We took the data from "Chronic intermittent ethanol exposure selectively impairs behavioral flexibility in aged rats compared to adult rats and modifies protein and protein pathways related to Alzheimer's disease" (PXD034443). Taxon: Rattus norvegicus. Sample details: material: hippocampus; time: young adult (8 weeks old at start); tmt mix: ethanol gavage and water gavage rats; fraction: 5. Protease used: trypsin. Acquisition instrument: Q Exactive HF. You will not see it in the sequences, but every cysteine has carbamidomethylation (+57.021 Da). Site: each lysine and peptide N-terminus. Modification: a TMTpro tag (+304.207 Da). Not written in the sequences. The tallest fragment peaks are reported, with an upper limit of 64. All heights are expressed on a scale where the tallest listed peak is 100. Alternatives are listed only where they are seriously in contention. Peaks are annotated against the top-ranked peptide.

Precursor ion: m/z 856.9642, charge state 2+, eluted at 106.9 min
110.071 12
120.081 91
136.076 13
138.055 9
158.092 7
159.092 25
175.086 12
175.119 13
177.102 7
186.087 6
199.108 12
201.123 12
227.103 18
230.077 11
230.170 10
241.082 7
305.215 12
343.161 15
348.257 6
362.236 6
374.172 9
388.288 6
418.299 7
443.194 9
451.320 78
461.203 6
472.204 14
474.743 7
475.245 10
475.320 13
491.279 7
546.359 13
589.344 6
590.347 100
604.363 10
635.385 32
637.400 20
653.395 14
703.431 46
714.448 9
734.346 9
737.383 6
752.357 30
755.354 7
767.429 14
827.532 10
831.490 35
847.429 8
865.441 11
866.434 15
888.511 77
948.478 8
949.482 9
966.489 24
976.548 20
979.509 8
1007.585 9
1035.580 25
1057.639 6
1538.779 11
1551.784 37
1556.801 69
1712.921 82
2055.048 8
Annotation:
  175.119 y1
  976.548 y8
  737.383 b4
  979.509 b6
  158.092 y1-NH3
  1712.921 precursor
  120.081 immonium F
  305.215 whole tag
Top candidate: SMVDELFAEIVR - 90%
Modified residues: only the fixed ones | Elemental formula: C70[13C]7H126N16[15N]2O23S | Intensity explained: 19% | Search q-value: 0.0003 | Organism: Rattus norvegicus